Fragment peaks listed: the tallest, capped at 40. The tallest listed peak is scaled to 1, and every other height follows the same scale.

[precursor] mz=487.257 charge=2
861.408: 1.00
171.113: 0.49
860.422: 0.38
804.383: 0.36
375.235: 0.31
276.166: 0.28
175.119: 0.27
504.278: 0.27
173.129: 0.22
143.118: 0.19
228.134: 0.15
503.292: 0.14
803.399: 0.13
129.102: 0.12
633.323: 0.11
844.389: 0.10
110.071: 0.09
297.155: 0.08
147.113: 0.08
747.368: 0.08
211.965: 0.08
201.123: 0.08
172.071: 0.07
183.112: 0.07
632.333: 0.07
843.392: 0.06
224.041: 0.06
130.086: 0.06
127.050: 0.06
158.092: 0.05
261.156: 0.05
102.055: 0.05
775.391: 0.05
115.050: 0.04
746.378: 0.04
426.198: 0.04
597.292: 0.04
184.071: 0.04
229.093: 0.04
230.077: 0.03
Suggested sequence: LGGNDDKVR (very high, 99%)
PTMs: none | Formula: C39H68N14O15 | Matched intensity: 32% | Backbone bonds with an ion: 5 of 8
Interpreted peaks: 171.11 [b2]; 860.42 [y8]; 175.12 [y1]; 143.12 [a2]; 228.13 [b3]; 803.40 [y7]; 632.33 [y5]; 843.39 [y8-NH3]; 158.09 [y1-NH3]; 746.38 [y6]; 229.09 [int(GGN)]

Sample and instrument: In terms of species, the sample is from Bacillus subtilis subsp. subtilis str. 168. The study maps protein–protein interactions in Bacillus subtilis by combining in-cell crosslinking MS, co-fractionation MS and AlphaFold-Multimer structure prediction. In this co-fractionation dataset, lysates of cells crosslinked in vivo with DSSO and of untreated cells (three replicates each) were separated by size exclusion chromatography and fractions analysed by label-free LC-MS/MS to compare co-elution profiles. Sample conditions: strain: 168. Protease: trypsin. Mass spectrometer used: Q Exactive.